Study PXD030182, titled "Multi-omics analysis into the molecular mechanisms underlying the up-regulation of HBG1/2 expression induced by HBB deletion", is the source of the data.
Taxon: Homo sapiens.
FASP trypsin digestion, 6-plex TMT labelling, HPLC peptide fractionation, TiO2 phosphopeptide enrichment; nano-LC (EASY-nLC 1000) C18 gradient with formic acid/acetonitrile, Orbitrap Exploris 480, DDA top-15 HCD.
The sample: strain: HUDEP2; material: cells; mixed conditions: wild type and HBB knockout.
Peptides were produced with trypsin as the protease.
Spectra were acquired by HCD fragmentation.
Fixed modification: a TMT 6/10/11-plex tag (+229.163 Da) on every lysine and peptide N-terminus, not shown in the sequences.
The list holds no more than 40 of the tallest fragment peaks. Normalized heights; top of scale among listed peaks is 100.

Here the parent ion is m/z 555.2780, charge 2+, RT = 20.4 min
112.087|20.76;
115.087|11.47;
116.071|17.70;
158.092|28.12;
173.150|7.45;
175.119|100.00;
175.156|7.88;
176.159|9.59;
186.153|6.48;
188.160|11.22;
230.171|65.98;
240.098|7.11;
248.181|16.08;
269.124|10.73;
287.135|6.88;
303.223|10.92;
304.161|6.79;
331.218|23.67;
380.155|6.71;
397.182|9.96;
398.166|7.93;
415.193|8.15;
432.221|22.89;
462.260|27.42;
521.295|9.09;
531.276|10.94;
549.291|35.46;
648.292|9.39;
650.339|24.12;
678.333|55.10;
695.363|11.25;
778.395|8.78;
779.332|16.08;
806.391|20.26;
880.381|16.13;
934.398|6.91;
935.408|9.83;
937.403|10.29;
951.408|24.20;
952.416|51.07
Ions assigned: 175.12 is y1 +R; 304.16 is y2 +E; 432.22 is y3 +Q; 648.29 is y5 +SE; 779.33 is y6 +M; 331.22 is b1 +T; 462.26 is b2 +M; 549.29 is b3 +S; 678.33 is b4 +E; 806.39 is b5 +Q; 158.09 is y1-NH3; 287.14 is y2-NH3; 415.19 is y3-NH3; 531.28 is b3-H2O; 303.22 is a1; 521.30 is a3; 650.34 is a4; 778.40 is a5; 112.09 is Imm-R-NH3; 230.17 is intact tag
Rank 1: TMSEQER 99%
Chemical formula: C41[13C]4H77N12[15N]O17S; Monoisotopic mass: 1108.5386 Da; Bond coverage: 6 of 6; Organism: Homo sapiens; Precursor neutral mass: 1108.541 Da